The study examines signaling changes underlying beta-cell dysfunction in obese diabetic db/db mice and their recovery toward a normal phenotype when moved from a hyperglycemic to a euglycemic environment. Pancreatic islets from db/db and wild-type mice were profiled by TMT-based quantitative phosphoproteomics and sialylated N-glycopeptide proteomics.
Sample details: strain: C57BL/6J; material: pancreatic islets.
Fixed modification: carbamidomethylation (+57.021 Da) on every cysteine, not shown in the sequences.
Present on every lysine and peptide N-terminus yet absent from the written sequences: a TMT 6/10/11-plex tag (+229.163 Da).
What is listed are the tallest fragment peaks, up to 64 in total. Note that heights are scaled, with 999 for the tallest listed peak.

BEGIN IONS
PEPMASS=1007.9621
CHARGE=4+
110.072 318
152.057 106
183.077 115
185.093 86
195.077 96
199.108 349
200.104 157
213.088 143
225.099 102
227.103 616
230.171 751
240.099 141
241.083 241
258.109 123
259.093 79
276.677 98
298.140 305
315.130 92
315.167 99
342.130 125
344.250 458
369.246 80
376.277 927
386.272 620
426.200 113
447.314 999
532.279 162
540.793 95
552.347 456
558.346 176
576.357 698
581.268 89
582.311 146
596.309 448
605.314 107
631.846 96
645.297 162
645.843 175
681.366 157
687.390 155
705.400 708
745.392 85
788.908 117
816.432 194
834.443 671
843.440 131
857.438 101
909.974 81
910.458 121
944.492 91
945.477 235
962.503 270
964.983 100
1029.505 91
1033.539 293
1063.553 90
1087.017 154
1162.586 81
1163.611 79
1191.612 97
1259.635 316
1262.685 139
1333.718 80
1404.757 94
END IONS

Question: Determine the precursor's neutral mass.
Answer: 4027.819 Da [(m/z − 1.00728) × 4].

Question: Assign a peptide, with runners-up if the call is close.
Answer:
1) RPS(+79.97)GPENNQVAAGSHSQENGEQADPEAQEEEAK, 99%

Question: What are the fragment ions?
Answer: {"376.28": "y1+", "447.31": "y2+", "576.36": "y3+", "705.40": "y4+", "834.44": "y5+", "962.50": "y6+", "1033.54": "y7+", "1162.59": "y8+", "1259.64": "y9+", "386.27": "b1+", "581.27": "b8++", "645.30": "b9++", "558.35": "y3-H2O+", "687.39": "y4-H2O+", "816.43": "y5-H2O+", "944.49": "y6-H2O+", "945.48": "y6-NH3+", "552.35": "b3-H3PO4+", "276.68": "b3-H3PO4++", "1063.55": "b8-H3PO4+", "532.28": "b8-H3PO4++", "1191.61": "b9-H3PO4+", "596.31": "b9-H3PO4++", "645.84": "b10-H3PO4++", "681.37": "b11-H3PO4++", "745.39": "b13-H3PO4++", "788.91": "b14-H3PO4++", "857.44": "b15-H3PO4++", "964.98": "b17-H3PO4++", "185.09": "int. DP-CO", "199.11": "int. PE-CO", "200.10": "int. QA", "213.09": "int. DP", "225.10": "int. SH", "227.10": "int. PE", "240.10": "int. QE-H2O", "241.08": "int. EE-H2O", "258.11": "int. QE", "259.09": "int. EE", "298.14": "int. PEA", "315.13": "int. GEQ", "342.13": "int. DPE", "426.20": "int. PEAQ", "110.07": "imm H", "230.17": "cleaved tag"}

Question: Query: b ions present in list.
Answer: b1, b8 and b9.